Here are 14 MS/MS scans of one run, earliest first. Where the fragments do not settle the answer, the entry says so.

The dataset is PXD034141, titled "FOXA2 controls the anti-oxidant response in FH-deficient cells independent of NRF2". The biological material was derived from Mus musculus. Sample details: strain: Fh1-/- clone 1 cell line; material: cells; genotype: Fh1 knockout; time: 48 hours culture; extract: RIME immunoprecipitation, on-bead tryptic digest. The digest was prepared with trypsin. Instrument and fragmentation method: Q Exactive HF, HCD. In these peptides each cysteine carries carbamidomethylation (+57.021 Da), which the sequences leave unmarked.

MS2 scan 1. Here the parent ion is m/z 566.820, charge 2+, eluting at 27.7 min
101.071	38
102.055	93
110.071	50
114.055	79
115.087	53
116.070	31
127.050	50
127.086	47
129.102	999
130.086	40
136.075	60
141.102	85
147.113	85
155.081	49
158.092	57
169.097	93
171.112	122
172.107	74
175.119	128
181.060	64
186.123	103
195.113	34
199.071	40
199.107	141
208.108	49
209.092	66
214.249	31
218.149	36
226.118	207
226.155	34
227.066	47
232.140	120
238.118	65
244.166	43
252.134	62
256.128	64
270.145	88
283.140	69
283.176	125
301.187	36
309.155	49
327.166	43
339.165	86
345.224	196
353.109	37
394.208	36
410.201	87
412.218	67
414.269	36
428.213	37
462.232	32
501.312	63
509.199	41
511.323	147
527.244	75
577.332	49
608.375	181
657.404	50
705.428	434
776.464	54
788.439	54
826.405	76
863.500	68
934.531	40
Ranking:
- TPASAPPPPVAK, 99%
Interpreted peaks: 147.113 is y1 | 218.149 is y2 | 414.269 is y4 | 511.323 is y5 | 608.375 is y6 | 705.428 is y7 | 776.464 is y8 | 863.500 is y9 | 934.531 is y10 | 199.107 is b2 | 270.145 is b3 | 428.213 is b5 | 129.102 is y1-H2O | 130.086 is y1-NH3 | 252.134 is b3-H2O | 339.165 is b4-H2O | 410.201 is b5-H2O | 171.112 is a2 | 238.118 is internal PAS-H2O | 256.128 is internal PAS | 327.166 is internal PASA

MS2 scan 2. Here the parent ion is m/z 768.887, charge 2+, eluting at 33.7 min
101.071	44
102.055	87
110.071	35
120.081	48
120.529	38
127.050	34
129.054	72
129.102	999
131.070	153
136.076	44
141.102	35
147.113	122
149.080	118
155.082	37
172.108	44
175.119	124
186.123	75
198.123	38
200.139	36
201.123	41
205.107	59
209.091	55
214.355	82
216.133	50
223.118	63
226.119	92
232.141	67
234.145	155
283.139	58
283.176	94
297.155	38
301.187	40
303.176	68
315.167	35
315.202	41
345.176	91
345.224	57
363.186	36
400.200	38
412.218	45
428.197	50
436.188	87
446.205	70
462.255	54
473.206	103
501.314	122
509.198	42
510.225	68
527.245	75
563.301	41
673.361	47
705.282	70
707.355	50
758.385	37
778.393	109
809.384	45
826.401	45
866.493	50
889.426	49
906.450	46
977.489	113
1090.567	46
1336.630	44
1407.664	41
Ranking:
- KAMDLAQAGSTVESK via the M+1 peak, 99%
Interpreted peaks: 147.113 is y1 | 234.145 is y2 | 363.186 is y3 | 462.255 is y4 | 563.301 is y5 | 707.355 is y7 | 778.393 is y8 | 906.450 is y9 | 977.489 is y10 | 1090.567 is y11 | 1336.630 is y13 | 1407.664 is y14 | 200.139 is b2 | 446.205 is b4 | 758.385 is b7 | 129.102 is y1-H2O | 216.133 is y2-H2O | 345.176 is y3-H2O | 889.426 is y9-NH3 | 428.197 is b4-H2O | 101.071 is imm(Q) | 102.055 is imm(E)

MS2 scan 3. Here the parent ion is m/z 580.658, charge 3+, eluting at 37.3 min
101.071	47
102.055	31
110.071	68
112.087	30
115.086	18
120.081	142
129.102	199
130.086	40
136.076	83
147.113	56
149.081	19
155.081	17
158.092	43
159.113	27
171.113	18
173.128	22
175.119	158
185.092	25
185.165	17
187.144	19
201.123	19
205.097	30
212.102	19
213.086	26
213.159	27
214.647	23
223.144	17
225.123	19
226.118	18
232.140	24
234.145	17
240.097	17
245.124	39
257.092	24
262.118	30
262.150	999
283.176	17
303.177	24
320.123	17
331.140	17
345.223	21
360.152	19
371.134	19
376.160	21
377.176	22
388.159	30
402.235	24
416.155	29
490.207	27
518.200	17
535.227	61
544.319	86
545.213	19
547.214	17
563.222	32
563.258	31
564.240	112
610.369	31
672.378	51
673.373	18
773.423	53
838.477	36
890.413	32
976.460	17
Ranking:
- RKLPDLDQTQGALQR via the M+1 peak, 90%
Interpreted peaks: 175.119 is y1 | 303.177 is y2 | 544.319 is y5 | 672.378 is y6 | 773.423 is y7 | 610.369 is b5 | 838.477 is b7 | 158.092 is y1-NH3 | 101.071 is imm(Q) | 112.087 is imm(R-NH3)

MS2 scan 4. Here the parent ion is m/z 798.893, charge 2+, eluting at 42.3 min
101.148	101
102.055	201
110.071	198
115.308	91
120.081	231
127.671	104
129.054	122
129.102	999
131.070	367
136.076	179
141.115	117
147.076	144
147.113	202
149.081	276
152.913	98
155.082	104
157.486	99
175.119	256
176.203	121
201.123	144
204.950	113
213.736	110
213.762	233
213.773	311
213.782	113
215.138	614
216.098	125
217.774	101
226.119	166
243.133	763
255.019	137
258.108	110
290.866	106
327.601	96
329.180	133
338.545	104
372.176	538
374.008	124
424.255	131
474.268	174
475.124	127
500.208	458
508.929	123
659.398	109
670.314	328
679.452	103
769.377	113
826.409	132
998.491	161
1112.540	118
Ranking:
- IEELNTQVAVHSEQ, 99%
Interpreted peaks: 147.076 is y1 | 500.208 is y4 | 670.314 is y6 | 769.377 is y7 | 998.491 is y9 | 1112.540 is y10 | 243.133 is b2 | 372.176 is b3 | 258.108 is y2-H2O | 215.138 is a2 | 329.180 is internal LNT | 102.055 is imm(E) | 110.071 is imm(H)

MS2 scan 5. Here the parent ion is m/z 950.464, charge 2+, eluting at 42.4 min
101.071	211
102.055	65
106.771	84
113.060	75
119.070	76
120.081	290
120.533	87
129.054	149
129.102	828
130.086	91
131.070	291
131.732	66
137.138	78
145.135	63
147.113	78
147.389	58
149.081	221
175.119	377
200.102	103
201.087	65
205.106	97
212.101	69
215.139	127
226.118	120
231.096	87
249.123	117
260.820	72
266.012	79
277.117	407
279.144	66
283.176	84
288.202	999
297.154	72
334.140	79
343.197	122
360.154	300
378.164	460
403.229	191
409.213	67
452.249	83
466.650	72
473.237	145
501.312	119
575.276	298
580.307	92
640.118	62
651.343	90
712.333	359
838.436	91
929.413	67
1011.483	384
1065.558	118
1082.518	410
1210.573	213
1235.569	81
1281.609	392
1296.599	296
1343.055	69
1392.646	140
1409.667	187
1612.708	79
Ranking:
- FETLQAQAGK[Glutaryl]HGDDLR, 90%
Interpreted peaks: 175.119 is y1 | 288.202 is y2 | 403.229 is y3 | 575.276 is y5 | 712.333 is y6 | 1011.483 is y8 | 1082.518 is y9 | 1210.573 is y10 | 1281.609 is y11 | 1409.667 is y12 | 277.117 is b2 | 378.164 is b3 | 1612.708 is b14 | 1392.646 is y12-NH3 | 360.154 is b3-H2O | 473.237 is b4-H2O | 249.123 is a2 | 200.102 is internal QA | 215.139 is internal TL | 231.096 is internal ET | 343.197 is internal TLQ | 101.071 is imm(Q) | 102.055 is imm(E) | 120.081 is imm(F)

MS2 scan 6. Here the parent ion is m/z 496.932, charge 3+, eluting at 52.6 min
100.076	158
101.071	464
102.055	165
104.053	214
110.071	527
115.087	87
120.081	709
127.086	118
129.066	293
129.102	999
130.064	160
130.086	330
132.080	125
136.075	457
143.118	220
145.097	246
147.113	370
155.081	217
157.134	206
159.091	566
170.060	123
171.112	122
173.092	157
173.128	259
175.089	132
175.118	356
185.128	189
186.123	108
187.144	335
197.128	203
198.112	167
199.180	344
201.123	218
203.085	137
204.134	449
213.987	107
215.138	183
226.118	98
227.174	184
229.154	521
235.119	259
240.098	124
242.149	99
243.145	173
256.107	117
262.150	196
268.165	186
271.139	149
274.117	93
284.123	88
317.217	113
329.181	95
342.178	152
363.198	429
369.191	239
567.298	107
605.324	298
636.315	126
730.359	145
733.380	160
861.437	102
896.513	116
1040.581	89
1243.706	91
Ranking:
- WSLLQQQK[Glutaryl]TSR, 90%
Interpreted peaks: 175.118 is y1 | 262.150 is y2 | 363.198 is y3 | 605.324 is y4 | 733.380 is y5 | 861.437 is y6 | 274.117 is b2 | 256.107 is b2-H2O | 369.191 is b3-H2O | 101.071 is imm(Q) | 159.091 is imm(W)

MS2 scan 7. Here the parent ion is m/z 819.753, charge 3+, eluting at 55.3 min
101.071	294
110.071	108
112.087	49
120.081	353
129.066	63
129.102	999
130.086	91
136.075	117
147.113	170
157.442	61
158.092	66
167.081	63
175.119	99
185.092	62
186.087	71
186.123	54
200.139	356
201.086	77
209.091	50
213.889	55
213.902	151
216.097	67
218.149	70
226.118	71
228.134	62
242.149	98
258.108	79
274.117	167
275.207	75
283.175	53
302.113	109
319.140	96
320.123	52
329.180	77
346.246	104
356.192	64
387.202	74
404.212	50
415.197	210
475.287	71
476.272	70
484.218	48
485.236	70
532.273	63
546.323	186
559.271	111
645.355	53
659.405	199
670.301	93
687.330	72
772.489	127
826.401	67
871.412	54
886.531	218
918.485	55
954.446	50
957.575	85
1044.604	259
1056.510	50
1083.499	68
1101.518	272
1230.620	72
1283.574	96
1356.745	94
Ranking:
- N[Ammonia-loss]GFIQSLKDDPSQSANLLAEAKK, 40%
- NGFIQ[Ammonia-loss]SLKDDPSQSANLLAEAKK, 25%
The fragments leave the site open.
Interpreted peaks (best match): 147.113 is y1 | 275.207 is y2 | 346.246 is y3 | 475.287 is y4 | 546.323 is y5 | 659.405 is y6 | 772.489 is y7 | 886.531 is y8 | 957.575 is y9 | 1044.604 is y10 | 1356.745 is y13 | 302.113 is b3 | 415.197 is b4 | 1101.518 is b10 | 1056.510 is b20²⁺ | 129.102 is y1-H2O | 130.086 is y1-NH3 | 485.236 is b9-NH3²⁺ | 1083.499 is b10-H2O | 274.117 is a3 | 387.202 is a4 | 329.180 is internal IQS | 101.071 is imm(Q) | 120.081 is imm(F)

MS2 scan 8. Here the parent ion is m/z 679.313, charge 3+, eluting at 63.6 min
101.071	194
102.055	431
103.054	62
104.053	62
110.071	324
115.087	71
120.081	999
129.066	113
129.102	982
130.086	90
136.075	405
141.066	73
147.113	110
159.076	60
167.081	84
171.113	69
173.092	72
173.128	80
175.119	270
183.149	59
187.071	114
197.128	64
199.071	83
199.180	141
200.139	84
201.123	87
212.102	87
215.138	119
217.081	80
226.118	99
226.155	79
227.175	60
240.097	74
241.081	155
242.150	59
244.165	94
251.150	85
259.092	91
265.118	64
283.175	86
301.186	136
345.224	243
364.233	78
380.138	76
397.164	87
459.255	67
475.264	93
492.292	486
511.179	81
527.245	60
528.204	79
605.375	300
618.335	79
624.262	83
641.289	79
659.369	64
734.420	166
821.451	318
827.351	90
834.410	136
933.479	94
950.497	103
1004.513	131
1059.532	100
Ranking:
- QMHMIGEEEESEIFGLR via the M+1 peak, 99%
Interpreted peaks: 175.119 is y1 | 345.224 is y3 | 492.292 is y4 | 605.375 is y5 | 734.420 is y6 | 821.451 is y7 | 950.497 is y8 | 397.164 is b3 | 528.204 is b4 | 641.289 is b5 | 827.351 is b7 | 475.264 is y4-NH3 | 380.138 is b3-NH3 | 511.179 is b4-NH3 | 624.262 is b5-NH3 | 101.071 is a1 | 159.076 is internal GE-CO | 171.113 is internal IG | 187.071 is internal GE | 199.071 is internal ES-H2O | 217.081 is internal ES | 241.081 is internal EE-H2O | 259.092 is internal EE | 102.055 is imm(E) | 104.053 is imm(M) | 110.071 is imm(H) | 120.081 is imm(F)

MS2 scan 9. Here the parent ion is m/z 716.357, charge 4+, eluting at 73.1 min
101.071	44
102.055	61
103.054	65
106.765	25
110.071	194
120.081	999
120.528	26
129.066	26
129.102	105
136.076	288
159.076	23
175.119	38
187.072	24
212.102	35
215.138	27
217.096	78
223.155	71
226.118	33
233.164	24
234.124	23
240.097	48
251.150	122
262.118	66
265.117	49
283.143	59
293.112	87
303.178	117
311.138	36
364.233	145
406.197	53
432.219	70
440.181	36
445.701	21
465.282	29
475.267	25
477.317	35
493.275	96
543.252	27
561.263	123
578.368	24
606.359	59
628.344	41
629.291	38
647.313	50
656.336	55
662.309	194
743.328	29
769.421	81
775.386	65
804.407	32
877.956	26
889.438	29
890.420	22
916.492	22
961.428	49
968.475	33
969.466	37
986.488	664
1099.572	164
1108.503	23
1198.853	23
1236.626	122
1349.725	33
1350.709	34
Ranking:
- FNKEQQN[Deamidated]AFYEILHLPNLTEEQR, 85%
- FNKEQQ[Deamidated]NAFYEILHLPNLTEEQR, 10%
The fragments leave the site open.
Interpreted peaks (best match): 175.119 is y1 | 303.178 is y2 | 432.219 is y3 | 561.263 is y4 | 662.309 is y5 | 889.438 is y7 | 986.488 is y8 | 1099.572 is y9 | 1236.626 is y10 | 1349.725 is y11 | 877.956 is y14²⁺ | 262.118 is b2 | 647.313 is b5 | 445.701 is b7²⁺ | 961.428 is b8 | 1108.503 is b9 | 543.252 is y4-H2O | 968.475 is y8-H2O | 969.466 is y8-NH3 | 234.124 is a2 | 159.076 is internal N[Deamidated]A-CO | 187.072 is internal N[Deamidated]A | 212.102 is internal PN | 215.138 is internal LT | 223.155 is internal LH-CO | 251.150 is internal LH | 265.117 is internal YE-CO | 283.143 is internal FY-CO | 293.112 is internal YE | 311.138 is internal FY | 364.233 is internal ILH | 406.197 is internal YEI | 440.181 is internal FYE | 477.317 is internal ILHL | 493.275 is internal EILH | 101.071 is imm(Q) | 102.055 is imm(E) | 110.071 is imm(H) | 120.081 is imm(F) | 136.076 is imm(Y)

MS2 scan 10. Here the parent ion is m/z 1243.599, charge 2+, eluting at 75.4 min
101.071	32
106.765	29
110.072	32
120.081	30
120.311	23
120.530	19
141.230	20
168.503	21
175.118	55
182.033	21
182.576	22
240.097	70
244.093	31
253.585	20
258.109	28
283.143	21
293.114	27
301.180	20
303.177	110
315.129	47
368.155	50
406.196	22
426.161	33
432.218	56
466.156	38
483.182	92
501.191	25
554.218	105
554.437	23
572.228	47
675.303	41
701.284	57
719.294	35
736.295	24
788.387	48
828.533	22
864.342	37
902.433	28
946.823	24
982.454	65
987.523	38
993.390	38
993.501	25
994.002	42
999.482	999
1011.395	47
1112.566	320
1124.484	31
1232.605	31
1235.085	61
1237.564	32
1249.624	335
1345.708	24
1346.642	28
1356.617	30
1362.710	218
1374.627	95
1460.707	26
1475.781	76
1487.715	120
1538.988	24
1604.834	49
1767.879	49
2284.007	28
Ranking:
- EQQN[Deamidated]AFYEILHLPNLNEEQR, 99%
Interpreted peaks: 175.118 is y1 | 303.177 is y2 | 432.218 is y3 | 675.303 is y5 | 788.387 is y6 | 902.433 is y7 | 999.482 is y8 | 1112.566 is y9 | 1249.624 is y10 | 1362.710 is y11 | 1475.781 is y12 | 1604.834 is y13 | 1767.879 is y14 | 993.501 is y16²⁺ | 258.109 is b2 | 501.191 is b4 | 572.228 is b5 | 719.294 is b6 | 1011.395 is b8 | 1124.484 is b9 | 1237.564 is b10 | 1374.627 is b11 | 1487.715 is b12 | 982.454 is y8-NH3 | 1232.605 is y10-NH3 | 240.097 is b2-H2O | 368.155 is b3-H2O | 483.182 is b4-H2O | 554.218 is b5-H2O | 701.284 is b6-H2O | 864.342 is b7-H2O | 993.390 is b8-H2O | 1356.617 is b11-H2O | 1235.085 is prec-NH3²⁺ | 244.093 is internal QN[Deamidated] | 293.114 is internal YE | 315.129 is internal QN[Deamidated]A | 406.196 is internal YEI | 101.071 is imm(Q) | 110.072 is imm(H) | 120.081 is imm(F) | 994.002 is y16²⁺ M+1

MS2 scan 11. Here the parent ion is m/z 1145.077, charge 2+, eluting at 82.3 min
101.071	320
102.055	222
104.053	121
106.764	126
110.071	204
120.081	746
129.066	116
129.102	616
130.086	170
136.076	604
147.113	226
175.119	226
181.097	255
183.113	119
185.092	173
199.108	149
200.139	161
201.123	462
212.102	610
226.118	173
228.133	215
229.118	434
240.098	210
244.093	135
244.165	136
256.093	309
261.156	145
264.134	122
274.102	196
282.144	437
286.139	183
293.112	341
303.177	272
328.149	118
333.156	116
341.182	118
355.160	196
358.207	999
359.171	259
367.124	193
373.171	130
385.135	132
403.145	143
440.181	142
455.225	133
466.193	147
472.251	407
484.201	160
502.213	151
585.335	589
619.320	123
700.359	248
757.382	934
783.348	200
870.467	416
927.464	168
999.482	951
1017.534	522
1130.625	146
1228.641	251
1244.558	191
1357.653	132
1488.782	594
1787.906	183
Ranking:
- VEGSEPTTPFNLFIGN[Deamidated]LNPNK, 99%
Interpreted peaks: 147.113 is y1 | 261.156 is y2 | 358.207 is y3 | 472.251 is y4 | 585.335 is y5 | 700.359 is y6 | 757.382 is y7 | 870.467 is y8 | 1017.534 is y9 | 1130.625 is y10 | 1488.782 is y13 | 229.118 is b2 | 286.139 is b3 | 373.171 is b4 | 502.213 is b5 | 129.102 is y1-H2O | 130.086 is y1-NH3 | 341.182 is y3-NH3 | 455.225 is y4-NH3 | 355.160 is b4-H2O | 484.201 is b5-H2O | 783.348 is b8-H2O | 201.123 is a2 | 181.097 is internal PT-H2O | 199.108 is internal PT | 200.139 is internal NL-CO | 212.102 is internal NP | 228.133 is internal NL | 256.093 is internal EGS-H2O | 274.102 is internal EGS | 328.149 is internal EPT | 359.171 is internal PFN | 403.145 is internal EGSE | 619.320 is internal PFNLF | 102.055 is imm(E) | 120.081 is imm(F)

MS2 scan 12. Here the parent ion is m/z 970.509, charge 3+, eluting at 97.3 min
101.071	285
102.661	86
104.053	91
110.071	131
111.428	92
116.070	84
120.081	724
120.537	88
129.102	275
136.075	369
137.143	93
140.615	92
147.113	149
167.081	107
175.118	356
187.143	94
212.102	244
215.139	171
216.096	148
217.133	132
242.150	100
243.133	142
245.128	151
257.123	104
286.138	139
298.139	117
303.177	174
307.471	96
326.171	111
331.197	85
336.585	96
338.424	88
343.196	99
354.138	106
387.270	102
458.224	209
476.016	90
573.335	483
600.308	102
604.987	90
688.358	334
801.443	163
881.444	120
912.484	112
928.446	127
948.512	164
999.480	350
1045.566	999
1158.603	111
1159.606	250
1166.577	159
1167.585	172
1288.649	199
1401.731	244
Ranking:
- LGDPAEYAHLVQTIIENPFLN[Deamidated]GEVIR, 90%
Interpreted peaks: 175.118 is y1 | 387.270 is y3 | 573.335 is y5 | 688.358 is y6 | 801.443 is y7 | 948.512 is y8 | 1045.566 is y9 | 1159.606 is y10 | 1288.649 is y11 | 1401.731 is y12 | 286.138 is b3 | 1166.577 is b11 | 187.143 is internal TI-CO | 212.102 is internal NP | 215.139 is internal TI | 217.133 is internal PF-CO | 243.133 is internal IE | 245.128 is internal PF | 298.139 is internal PAE | 343.196 is internal QTI | 101.071 is imm(Q) | 110.071 is imm(H) | 120.081 is imm(F) | 136.075 is imm(Y) | 1167.585 is b11 M+1

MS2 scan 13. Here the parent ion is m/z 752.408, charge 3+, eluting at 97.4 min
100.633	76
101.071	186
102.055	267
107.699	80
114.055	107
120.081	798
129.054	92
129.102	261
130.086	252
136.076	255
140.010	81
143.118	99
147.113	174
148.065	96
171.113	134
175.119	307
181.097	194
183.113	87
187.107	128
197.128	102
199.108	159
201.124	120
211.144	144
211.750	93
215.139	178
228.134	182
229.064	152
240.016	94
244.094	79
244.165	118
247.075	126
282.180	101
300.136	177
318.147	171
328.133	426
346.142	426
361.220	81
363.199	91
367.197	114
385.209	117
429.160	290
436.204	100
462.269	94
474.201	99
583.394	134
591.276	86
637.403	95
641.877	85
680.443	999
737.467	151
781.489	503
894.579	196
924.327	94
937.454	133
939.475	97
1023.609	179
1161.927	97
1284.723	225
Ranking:
- [Formyl]-MSVQPTVSLGGFEITPPVVLR, 85%
Interpreted peaks: 175.119 is y1 | 583.394 is y5 | 680.443 is y6 | 781.489 is y7 | 894.579 is y8 | 1023.609 is y9 | 1284.723 is y12 | 247.075 is b2 | 346.142 is b3 | 474.201 is b4 | 229.064 is b2-H2O | 328.133 is b3-H2O | 318.147 is a3 | 143.118 is internal LG-CO | 171.113 is internal LG | 181.097 is internal PT-H2O | 183.113 is internal TV-H2O | 187.107 is internal SV | 197.128 is internal PV | 199.108 is internal PT | 201.124 is internal TV | 215.139 is internal IT | 228.134 is internal VQ | 385.209 is internal PTVS | 101.071 is imm(Q) | 102.055 is imm(E) | 120.081 is imm(F)

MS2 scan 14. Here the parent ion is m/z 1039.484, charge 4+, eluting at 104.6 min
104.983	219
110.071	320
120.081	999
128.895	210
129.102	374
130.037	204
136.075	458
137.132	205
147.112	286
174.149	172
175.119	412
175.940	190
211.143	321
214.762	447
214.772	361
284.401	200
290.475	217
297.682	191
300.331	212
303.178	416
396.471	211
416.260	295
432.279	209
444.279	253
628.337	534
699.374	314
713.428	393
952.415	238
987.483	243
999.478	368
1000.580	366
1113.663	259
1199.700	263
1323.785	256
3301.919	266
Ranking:
- KDDKAEGDLQIN[Deamidated]VEDEEAFVLPPAGETDQDGQAPDLQR via the M+1 peak, 30%
- KDDKAEGDLQINVEDEEAFVLPPAGETDQDGQAPDLQR via the M+2 peak, 15%
- KDDKAEGDLQ[Deamidated]INVEDEEAFVLPPAGETDQDGQAPDLQR via the M+1 peak, 5%
- KDDKAEGDLQINVEDEEAFVLPPAGETDQ[Deamidated]DGQAPDLQR via the M+1 peak, 5%
The 1 Da shift has two readings: isotope or deamidation.
Interpreted peaks (best match): 175.119 is y1 | 303.178 is y2 | 416.260 is y3 | 628.337 is y5 | 699.374 is y6 | 999.478 is y9 | 120.081 is imm(F)